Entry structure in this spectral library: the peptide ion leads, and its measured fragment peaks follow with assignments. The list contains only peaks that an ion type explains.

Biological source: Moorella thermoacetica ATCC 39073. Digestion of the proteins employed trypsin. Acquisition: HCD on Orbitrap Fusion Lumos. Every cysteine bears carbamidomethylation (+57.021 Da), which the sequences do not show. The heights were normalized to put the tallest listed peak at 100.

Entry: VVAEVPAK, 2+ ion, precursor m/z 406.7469
129.1025 | 31% = y1-H2O
130.0867 | 19% = y1-NH3
147.1131 | 43% = y1
171.1494 | 58% = a2
199.1445 | 12% = b2
201.1234 | 13% = y2-NH3
218.1504 | 10% = y2
297.1924 | 5% = y3-H2O
300.1558 | 10% = internal VAE
315.2030 | 100% = y3
414.2720 | 18% = y4
614.3527 | 32% = y6
713.4200 | 9% = y7
Assignment confidence: 99%

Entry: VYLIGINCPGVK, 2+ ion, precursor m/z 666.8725
129.1022 | 8% = y1-H2O
136.0759 | 31% = Y immonium
147.1131 | 5% = y1
235.1442 | 43% = a2
263.1392 | 68% = b2
376.2236 | 24% = b3
400.2563 | 29% = y4
414.1846 | 8% = internal CPGV
560.2870 | 8% = y5
674.3314 | 21% = y6
787.4131 | 7% = y7
844.4370 | 100% = y8
957.5181 | 41% = y9
1070.6033 | 23% = y10
Assignment confidence: 99%